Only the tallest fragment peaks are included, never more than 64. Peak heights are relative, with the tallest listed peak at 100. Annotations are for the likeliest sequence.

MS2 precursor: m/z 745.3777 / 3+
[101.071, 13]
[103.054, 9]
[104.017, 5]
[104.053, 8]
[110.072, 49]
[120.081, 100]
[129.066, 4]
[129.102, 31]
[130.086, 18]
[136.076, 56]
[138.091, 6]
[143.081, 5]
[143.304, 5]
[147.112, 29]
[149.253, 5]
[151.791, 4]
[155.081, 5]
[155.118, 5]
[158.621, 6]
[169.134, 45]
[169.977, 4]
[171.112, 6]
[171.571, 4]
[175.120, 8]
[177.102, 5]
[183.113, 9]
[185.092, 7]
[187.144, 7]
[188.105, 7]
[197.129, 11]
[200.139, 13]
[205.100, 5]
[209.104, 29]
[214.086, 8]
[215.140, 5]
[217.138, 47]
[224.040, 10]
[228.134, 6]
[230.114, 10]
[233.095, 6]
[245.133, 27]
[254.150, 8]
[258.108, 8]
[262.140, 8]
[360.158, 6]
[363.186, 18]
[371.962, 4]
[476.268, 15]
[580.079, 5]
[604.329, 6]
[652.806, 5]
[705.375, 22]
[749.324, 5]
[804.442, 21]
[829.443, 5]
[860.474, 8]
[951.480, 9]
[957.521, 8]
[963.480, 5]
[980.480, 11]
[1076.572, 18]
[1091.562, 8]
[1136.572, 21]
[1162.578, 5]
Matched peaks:
ion	m/z
imm(Q)	101.071
imm(M)	104.053
imm(H)	110.072
imm(F)	120.081
internal AG	129.066
y1-H2O	129.102
y1-NH3	130.086
y1	147.112
internal IT-CO	187.144
internal IT-H2O	197.129
internal IT	215.140
a2	217.138
internal TQ	230.114
b2	245.133
y2	262.140
y3	363.186
y4	476.268
y5	604.329
y6	705.375
y7	804.442
y8	951.480
b9	980.480
b11	1136.572
Putative peptide: IMIAGHLDEVGFM[Oxidation]VTQITDK (99%)
PTMs: oxidation on M13
Molecular formula: C98H160N24O31S2
Calculated mass: 2233.1123 Da
Precursor error: -0.4 ppm
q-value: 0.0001
Protein: Putative aminopeptidase YsdC (ysdC, P94521)
Taxon: Bacillus subtilis
Neutral mass: 2233.111 Da
Order not shown by the fragments: I1-M2, I3-E9, V10-G11

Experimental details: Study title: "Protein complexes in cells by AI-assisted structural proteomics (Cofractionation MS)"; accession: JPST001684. Organism: Bacillus subtilis subsp. subtilis str. 168. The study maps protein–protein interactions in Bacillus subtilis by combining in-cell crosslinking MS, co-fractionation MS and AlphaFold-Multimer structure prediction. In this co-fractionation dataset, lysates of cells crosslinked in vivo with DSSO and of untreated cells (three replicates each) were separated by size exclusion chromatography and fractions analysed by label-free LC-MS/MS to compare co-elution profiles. Recorded for this sample: strain: 168. Proteins were digested with trypsin. The data come from Q Exactive.